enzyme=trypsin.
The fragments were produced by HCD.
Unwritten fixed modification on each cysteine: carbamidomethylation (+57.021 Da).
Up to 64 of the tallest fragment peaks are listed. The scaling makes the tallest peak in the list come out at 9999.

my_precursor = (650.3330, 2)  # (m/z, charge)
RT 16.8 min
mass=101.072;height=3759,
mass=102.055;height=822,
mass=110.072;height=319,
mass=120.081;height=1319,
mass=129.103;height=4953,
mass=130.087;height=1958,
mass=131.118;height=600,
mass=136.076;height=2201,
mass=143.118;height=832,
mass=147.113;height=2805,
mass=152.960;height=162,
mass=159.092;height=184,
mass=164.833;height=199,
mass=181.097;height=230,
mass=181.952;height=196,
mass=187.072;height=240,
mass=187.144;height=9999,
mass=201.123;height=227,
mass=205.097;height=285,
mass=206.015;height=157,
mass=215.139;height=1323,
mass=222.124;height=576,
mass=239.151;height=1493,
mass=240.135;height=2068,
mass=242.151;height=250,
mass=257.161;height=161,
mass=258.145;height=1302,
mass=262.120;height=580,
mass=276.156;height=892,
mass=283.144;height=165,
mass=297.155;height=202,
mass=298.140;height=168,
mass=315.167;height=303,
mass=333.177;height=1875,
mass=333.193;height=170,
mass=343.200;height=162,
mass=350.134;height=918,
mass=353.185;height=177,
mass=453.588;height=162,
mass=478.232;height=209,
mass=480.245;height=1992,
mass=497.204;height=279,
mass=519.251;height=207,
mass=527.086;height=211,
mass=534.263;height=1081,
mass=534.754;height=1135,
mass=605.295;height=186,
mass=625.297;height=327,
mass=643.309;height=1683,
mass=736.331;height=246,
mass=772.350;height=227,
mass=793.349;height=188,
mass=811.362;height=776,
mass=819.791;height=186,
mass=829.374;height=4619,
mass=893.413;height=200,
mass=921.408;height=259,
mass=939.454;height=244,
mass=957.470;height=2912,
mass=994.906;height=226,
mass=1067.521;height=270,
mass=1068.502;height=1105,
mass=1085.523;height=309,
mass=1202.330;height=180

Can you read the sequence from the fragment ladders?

Precursor at m/z 650.3330 and 2+, hence neutral mass 1298.651 Da.

The y ions, taken from the C-terminus, build up from water plus a proton (19.018):
y1 147.113: +128.095 = K
y2 276.156: +129.043 = E
y3 333.177: +57.021 = G
y4 480.245: +147.068 = F
y5 643.309: +163.064 = Y
y6 772.350: +129.041 = E
y7 829.374: +57.024 = G
y8 957.470: +128.096 = K
y9 1085.523: +128.053 = Q
Step from the last y ion to MH+: 214.14 = a gap that fits L/I + T (order open)

Start at 1.007 (a proton) and follow the b series from the N-terminus:
b2 215.139: +214.132 = a gap that fits L/I + T (order open)
b3 343.200: +128.061 = Q

Together the steps give <214.132>QKGEYFGEK, with each open stretch written as its mass.

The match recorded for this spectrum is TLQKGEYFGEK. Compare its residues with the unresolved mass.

214.132 = TL (calculated 214.132)
Total: 1298.651 Da calculated, 1298.651 Da from the precursor.

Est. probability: 0.99
Matched peaks: 147.113 (y1), 276.156 (y2), 333.177 (y3), 480.245 (y4), 643.309 (y5), 772.350 (y6), 829.374 (y7), 957.470 (y8), 1085.523 (y9), 215.139 (b2), 343.200 (b3), 129.103 (y1-H2O), 130.087 (y1-NH3), 258.145 (y2-H2O), 315.167 (y3-H2O), 625.297 (y5-H2O), 811.362 (y7-H2O), 939.454 (y8-H2O), 1067.521 (y9-H2O), 1068.502 (y9-NH3), 534.263 (y9-H2O 2+), 534.754 (y9-NH3 2+), 187.144 (a2), 187.072 (internal-GE), 205.097 (internal-FG), 242.151 (internal-LQ), 257.161 (internal-QK), 350.134 (internal-GEY), 478.232 (internal-KGEY), 497.204 (internal-GEYF), 101.072 (imm(Q)), 102.055 (imm(E)), 120.081 (imm(F)), 136.076 (imm(Y))